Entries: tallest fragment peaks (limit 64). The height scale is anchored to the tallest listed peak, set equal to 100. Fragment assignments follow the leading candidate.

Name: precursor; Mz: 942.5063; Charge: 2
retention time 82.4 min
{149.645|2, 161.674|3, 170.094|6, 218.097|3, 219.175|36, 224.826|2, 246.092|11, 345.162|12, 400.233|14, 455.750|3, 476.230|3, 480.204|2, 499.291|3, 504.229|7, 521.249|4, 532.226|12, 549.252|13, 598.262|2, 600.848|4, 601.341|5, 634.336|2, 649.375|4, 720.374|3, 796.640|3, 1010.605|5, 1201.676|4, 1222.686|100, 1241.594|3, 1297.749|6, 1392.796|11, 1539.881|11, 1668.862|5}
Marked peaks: 400.23 y3 +PQR, 1010.61 y9, 1222.69 y11 +PD, 1392.80 y13 +GI, 246.09 b2 +(+57.02)-GM, 345.16 b3 +V, 549.25 b5 +FG, 218.10 a2
Assignment: (+57.02)-GMVFGIPDGVLELVPQR
Chance of being right: 0.70
Other contenders: something else [0.30]
Neutral mass: 1882.998 Da

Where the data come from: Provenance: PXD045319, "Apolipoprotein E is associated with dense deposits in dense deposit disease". Sampled organism(s): Homo sapiens. Sample details: material: laser-microdissected glomeruli (FFPE kidney biopsy); clinical group: C3 glomerulonephritis. The digesting enzyme was trypsin.